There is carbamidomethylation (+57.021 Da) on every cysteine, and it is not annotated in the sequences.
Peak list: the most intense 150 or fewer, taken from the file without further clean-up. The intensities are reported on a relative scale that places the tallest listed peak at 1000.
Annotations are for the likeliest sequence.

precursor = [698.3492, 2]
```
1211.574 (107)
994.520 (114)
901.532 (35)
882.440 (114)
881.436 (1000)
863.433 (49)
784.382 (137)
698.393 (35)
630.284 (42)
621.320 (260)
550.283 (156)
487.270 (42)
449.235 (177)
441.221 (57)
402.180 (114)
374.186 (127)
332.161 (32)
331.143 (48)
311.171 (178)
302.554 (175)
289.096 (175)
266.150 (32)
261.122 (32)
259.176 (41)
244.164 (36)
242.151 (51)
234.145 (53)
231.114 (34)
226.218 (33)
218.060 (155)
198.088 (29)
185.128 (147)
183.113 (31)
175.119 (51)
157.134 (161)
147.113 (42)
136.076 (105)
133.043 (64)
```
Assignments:
y1 +K: 147.11
y2 +S: 234.15
y4 +SQ: 449.24
y5 +T: 550.28
y6 +A: 621.32
y7 +Y: 784.38
y8 +P: 881.44
y8++: 441.22
y9 +L: 994.52
y11 +GC: 1211.57
b2 +LA: 185.13
b3 +G: 242.15
b4 +C: 402.18
y8-H2O: 863.43
a2: 157.13
a4: 374.19
internal-GC: 218.06
internal-PY: 261.12
internal-AGC: 289.10
internal-GCL: 331.14
internal-PYA: 332.16
Imm-C(cam): 133.04
Imm-Y: 136.08
y8 iso1: 882.44
Putative IDs:
1. LAGCLPYATSQSK | high, 99%
PTMs: only the fixed ones; Formula: C60H98N16O20S; Precursor error: -1.8 ppm; Explained intensity: 81%; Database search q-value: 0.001; Precursor neutral mass: 1394.684 Da; Cleavage: one end was not made by the enzyme

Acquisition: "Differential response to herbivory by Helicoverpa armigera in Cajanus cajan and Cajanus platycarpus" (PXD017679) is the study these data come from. This one is from Cajanus cajan. Sample details: material: leaf. Protein digestion was performed with trypsin. The instrument was Q Exactive HF.